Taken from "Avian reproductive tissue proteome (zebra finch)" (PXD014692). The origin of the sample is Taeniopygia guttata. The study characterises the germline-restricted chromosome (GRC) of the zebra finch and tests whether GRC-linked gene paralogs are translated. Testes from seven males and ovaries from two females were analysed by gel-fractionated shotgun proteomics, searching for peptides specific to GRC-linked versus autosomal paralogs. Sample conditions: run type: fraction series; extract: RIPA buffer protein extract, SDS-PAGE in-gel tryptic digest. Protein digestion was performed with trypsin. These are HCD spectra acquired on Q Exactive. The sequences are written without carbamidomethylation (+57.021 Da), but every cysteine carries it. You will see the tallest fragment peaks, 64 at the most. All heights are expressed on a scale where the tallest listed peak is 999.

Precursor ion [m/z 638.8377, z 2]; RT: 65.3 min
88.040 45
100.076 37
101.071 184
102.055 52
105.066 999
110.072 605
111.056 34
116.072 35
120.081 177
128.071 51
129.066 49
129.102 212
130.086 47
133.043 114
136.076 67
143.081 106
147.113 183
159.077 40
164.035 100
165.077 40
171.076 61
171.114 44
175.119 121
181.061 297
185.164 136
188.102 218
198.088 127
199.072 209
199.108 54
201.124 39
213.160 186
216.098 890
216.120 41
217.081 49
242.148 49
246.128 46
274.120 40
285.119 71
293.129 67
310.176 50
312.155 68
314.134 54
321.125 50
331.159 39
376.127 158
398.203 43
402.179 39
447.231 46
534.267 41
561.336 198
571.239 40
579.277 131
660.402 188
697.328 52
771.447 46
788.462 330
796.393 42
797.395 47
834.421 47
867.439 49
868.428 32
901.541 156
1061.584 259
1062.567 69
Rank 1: SQCLQVTLATR (prob. 0.99)
Calculated monoisotopic mass: 1275.6605 Da
Precursor error: +0.3 ppm
Bonds covered: 6 of 10
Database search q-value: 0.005
Neutral mass: 1275.661 Da
Specificity: one end was not made by the enzyme
Residues the ladder does not order: S1-Q2, T7-T10
Assigned peaks: 216.10 [b2]; 788.46 [y7]; 1061.58 [y9]; 188.10 [a2]; 199.07 [b2-NH3]; 561.34 [y5]; 660.40 [y6]; 101.07 [imm Q]; 376.13 [b3]; 901.54 [y8]; 198.09 [b2-H2O]; 175.12 [y1]; 133.04 [imm C(cam)]; 771.45 [y7-NH3]; 402.18 [int(QCL)]